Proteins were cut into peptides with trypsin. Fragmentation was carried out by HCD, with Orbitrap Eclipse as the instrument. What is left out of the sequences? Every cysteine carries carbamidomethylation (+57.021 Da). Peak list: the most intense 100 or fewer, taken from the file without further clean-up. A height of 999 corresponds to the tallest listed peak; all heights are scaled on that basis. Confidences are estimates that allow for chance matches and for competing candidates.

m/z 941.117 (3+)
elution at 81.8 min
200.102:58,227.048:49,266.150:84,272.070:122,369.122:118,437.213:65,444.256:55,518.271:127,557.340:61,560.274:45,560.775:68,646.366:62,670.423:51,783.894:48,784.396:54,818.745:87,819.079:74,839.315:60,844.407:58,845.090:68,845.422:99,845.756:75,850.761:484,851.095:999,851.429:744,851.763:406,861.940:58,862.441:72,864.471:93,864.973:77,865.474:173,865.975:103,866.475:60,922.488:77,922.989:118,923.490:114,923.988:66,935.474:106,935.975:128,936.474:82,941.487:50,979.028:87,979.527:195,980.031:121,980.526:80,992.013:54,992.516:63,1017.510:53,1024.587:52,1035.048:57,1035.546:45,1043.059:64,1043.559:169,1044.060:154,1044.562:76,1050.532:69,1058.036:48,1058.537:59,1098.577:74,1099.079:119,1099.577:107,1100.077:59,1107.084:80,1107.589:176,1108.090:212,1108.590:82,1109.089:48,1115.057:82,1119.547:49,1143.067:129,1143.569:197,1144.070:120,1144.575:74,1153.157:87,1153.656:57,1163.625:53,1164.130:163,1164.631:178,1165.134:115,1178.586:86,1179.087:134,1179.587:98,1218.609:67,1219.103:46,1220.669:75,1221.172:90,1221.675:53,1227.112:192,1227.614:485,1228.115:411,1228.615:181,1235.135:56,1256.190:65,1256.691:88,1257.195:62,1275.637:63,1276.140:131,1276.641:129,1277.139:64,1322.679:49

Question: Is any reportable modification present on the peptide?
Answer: Yes: ammonia loss on Q2.

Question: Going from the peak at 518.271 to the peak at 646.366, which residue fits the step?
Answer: They sit 128.095 apart, and that matches lysine (K) (residue mass 128.095).

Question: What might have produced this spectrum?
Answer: CQ[Ammonia-loss]PPAGNMIFGVSRCIADAFKGWQK, probability 90%

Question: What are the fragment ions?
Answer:
266.150  int(PPA)
272.070  b2
369.122  b3
437.213  int(PPAGN)
518.271  y4
646.366  y5
783.894  y13^2
784.396  y13^2 iso1
839.315  b8
850.761  y23^3
851.095  y23^3 iso1
851.429  y23^3 iso2
851.763  y23^3 iso3
861.940  y15^2
862.441  y15^2 iso1
864.471  y7
935.474  y16^2
935.975  y16^2 iso1
936.474  y16^2 iso2
992.013  y17^2
992.516  y17^2 iso1
1050.532  y9
1143.067  y20^2
1143.569  y20^2 iso1
1144.070  y20^2 iso2
1144.575  y20^2 iso3
1163.625  y10
1178.586  y21^2
1179.087  y21^2 iso1
1179.587  y21^2 iso2
1218.609  y22-NH3^2
1219.103  y22-NH3^2 iso1
1227.112  y22^2
1227.614  y22^2 iso1
1228.115  y22^2 iso2
1228.615  y22^2 iso3
1275.637  y23^2
1276.140  y23^2 iso1
1276.641  y23^2 iso2
1277.139  y23^2 iso3